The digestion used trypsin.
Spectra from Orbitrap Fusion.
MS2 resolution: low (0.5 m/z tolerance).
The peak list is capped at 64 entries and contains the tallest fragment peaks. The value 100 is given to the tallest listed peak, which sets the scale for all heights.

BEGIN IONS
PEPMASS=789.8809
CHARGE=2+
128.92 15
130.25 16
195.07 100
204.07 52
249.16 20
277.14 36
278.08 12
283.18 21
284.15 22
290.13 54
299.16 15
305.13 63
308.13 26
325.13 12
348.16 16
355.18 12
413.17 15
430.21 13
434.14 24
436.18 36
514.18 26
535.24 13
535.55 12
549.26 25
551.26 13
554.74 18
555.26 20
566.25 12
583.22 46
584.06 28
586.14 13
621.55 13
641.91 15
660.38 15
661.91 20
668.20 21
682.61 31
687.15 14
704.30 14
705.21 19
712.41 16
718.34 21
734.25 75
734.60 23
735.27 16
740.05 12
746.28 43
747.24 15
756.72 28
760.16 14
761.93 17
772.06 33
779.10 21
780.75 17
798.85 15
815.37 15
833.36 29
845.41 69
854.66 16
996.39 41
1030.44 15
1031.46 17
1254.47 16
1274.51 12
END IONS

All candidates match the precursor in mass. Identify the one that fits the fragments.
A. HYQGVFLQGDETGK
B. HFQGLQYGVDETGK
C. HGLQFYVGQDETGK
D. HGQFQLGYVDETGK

HGLQFYVGQDETGK, listed as C.

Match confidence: 0.99
Fragment assignments:
195.07  b2+
204.07  y2+
290.13  b3-H2O+
305.13  y3+
308.13  b3+
434.14  y4+
436.18  b4+
549.26  y5+
555.26  a5+
566.25  b5-NH3+
583.22  b5+
718.34  a6+
734.25  y7+
746.28  b6+
747.24  b6+ 13C
780.75  precursor-H2O++
815.37  y8-H2O+
833.36  y8+
845.41  b7+
996.39  y9+
1030.44  b9+
1254.47  y11-NH3+
1274.51  b11+